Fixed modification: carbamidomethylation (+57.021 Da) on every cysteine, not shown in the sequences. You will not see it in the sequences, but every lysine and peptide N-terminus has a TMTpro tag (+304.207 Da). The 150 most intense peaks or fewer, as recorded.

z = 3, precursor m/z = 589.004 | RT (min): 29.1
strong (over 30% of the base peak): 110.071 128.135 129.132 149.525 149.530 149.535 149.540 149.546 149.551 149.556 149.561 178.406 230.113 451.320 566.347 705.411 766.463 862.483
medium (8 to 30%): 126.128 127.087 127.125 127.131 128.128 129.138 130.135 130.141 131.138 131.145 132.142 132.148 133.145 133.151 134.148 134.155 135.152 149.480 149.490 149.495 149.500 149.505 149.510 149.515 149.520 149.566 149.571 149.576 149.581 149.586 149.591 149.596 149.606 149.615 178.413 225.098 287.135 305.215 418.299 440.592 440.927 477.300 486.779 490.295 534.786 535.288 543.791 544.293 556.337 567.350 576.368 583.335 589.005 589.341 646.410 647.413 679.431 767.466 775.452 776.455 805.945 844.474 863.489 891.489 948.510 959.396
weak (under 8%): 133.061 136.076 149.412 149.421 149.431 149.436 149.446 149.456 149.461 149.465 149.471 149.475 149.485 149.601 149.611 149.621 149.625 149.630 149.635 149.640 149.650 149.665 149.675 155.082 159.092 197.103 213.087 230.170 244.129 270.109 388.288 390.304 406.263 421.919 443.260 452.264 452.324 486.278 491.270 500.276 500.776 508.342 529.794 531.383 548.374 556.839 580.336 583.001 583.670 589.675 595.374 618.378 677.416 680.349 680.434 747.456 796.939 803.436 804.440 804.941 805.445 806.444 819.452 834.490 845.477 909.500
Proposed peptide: ILDESHSIDK (99%)
Modified residues: only the fixed ones
Elemental formula: C65[13C]14H131N15[15N]4O25
Intensity explained: 42%
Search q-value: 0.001
Observed mass: 1763.990 Da
Explained peaks:
* 110.071 = imm H
* 126.128 = reporter ion
* 127.125 = reporter ion
* 127.131 = reporter ion
* 128.128 = reporter ion
* 128.135 = reporter ion
* 129.132 = reporter ion
* 129.138 = reporter ion
* 130.135 = reporter ion
* 130.141 = reporter ion
* 131.138 = reporter ion
* 131.145 = reporter ion
* 132.142 = reporter ion
* 132.148 = reporter ion
* 133.145 = reporter ion
* 133.151 = reporter ion
* 134.148 = reporter ion
* 134.155 = reporter ion
* 135.152 = reporter ion
* 305.215 = cleaved tag
* 390.304 = a1
* 418.299 = b1
* 443.260 = y5-18^2+
* 451.320 = y1
* 452.264 = y5^2+
* 452.324 = y1 13C
* 486.779 = y6-18^2+
* 491.270 = b6-18^2+
* 500.276 = b6^2+
* 500.776 = b6^2+ 13C
* 531.383 = b2
* 534.786 = b7-18^2+
* 535.288 = b7-18^2+ 13C
* 543.791 = b7^2+
* 544.293 = b7^2+ 13C
* 566.347 = y2
* 567.350 = y2 13C
* 583.001 = precursor-18^3+
* 583.335 = precursor-17^3+
* 583.670 = precursor-17^3+ 13C
* 589.005 = precursor^3+
* 646.410 = b3
* 647.413 = b3 13C
* 679.431 = y3
* 680.434 = y3 13C
* 747.456 = a4
* 766.463 = y4
* 767.466 = y4 13C
* 775.452 = b4
* 776.455 = b4 13C
* 834.490 = a5
* 844.474 = b5-18
* 845.477 = b5-18 13C
* 862.483 = b5
* 863.489 = b5 13C

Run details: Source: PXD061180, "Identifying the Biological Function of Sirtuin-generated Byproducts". Organism: Homo sapiens. Sample conditions: strain: HCT116; material: cell lysate; extract: soluble fraction after 48-58 °C heat gradient; multiplexed treatments: water control, O-acetyl-ADP-ribose, ADP-ribose, nicotinamide, NAD, AMP (1 mM each). The peptides result from digestion with trypsin. Instrument used: Orbitrap Fusion Lumos. Fragmentation used: HCD.